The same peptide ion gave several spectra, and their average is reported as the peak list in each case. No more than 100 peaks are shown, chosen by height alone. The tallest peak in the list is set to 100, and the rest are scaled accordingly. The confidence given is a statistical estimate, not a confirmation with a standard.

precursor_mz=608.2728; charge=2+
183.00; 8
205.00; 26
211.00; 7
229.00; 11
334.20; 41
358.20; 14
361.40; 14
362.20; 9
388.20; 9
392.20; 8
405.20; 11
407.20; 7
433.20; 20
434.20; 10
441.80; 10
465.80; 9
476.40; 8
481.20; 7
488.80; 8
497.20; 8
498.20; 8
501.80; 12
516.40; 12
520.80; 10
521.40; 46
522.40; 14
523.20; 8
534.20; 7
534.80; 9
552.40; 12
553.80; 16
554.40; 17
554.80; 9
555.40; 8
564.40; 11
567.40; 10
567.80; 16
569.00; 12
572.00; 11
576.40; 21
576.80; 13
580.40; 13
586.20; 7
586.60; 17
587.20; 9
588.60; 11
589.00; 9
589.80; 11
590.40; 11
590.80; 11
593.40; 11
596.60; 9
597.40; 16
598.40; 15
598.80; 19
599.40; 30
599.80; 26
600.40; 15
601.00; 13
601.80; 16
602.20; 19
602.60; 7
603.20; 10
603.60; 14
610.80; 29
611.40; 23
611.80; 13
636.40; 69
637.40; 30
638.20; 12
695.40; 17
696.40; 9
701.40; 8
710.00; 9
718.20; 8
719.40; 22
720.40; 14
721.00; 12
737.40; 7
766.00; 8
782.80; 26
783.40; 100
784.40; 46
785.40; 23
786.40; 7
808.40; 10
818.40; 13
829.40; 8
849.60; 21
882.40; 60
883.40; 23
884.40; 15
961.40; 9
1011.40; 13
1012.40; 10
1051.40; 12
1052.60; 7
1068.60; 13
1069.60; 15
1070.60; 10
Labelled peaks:
  361.40 y3+ +TIK
  521.40 y4+ +C[Carbamidomethyl]
  636.40 y5+ +D
  783.40 y6+ +M[Oxidation]
  882.40 y7+ +V
  1011.40 y8+ +E
  1068.60 y9+ +G
  205.00 b2+ +FG
  334.20 b3+ +E
  433.20 b4+ +V
  580.40 b5+ +M[Oxidation]
  695.40 b6+ +D
  1069.60 b9+ +C[Carbamidomethyl]TI
  405.20 a4+
  1051.40 b9-H2O+ or y9-NH3+
  599.40 precursor-H2O++
  522.40 y4+ 13C
  637.40 y5+ 13C
  696.40 b6+ 13C
  784.40 y6+ 13C
  883.40 y7+ 13C
  1012.40 y8+ 13C
  1070.60 b9+ 13C
Candidate sequences:
* FGEVM[Oxidation]DC[Carbamidomethyl]TIK (high)
Modifications: oxidation on M5 and carbamidomethylation on C7
Molecular formula: C51H82N12O18S2
Theoretical neutral mass: 1214.5311 Da

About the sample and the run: The analysed material came from Danio rerio. Fragmentation method: CID. MS2 resolution: low (0.5 m/z tolerance).